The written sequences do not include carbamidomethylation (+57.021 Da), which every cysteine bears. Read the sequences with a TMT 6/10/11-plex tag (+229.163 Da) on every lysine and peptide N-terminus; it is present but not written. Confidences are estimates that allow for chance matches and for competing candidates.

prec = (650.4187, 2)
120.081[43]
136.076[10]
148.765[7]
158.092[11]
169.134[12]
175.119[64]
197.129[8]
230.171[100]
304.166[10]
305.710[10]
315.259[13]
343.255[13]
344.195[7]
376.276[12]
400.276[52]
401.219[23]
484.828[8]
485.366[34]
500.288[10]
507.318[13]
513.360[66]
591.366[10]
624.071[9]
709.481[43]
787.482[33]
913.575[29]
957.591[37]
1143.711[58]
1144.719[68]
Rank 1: LGLPVFGVLR
Estimated probability: 99%
Monoisotopic mass: 1298.8277 Da; Explained intensity: 76%; Cleavages seen: 6 of 9; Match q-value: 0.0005; Precursor neutral mass: 1298.823 Da; Order not shown by the fragments: P4-V5, F6-G7, V8-L9
Assigned peaks: 120.081 (F immonium); 158.092 (y1-NH3); 169.134 (PV-CO internal); 175.119 (y1); 197.129 (PV internal); 230.171 (intact tag); 304.166 (VFG internal); 315.259 (a1); 343.255 (b1); 344.195 (PVF internal); 400.276 (b2); 401.219 (PVFG internal); 485.366 (a3); 500.288 (PVFGV internal); 513.360 (b3); 591.366 (y5); 709.481 (b5); 787.482 (y7); 913.575 (b7); 957.591 (y9)

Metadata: The material is from Danio rerio. Zebrafish were exposed for 21 days to the aromatase inhibitor fadrozole at 0, 0.1, 1 and 10 µg/L in a fish short-term reproduction assay to link aromatase inhibition with reproductive effects. Liver and gonad proteomes of each sex were quantified by TMT-6plex, with the dose groups and replicates pooled into one multiplexed run per tissue. Recorded for this sample: material: liver; time: 21 days exposure. The sample was digested using trypsin. Instrument | Q Exactive.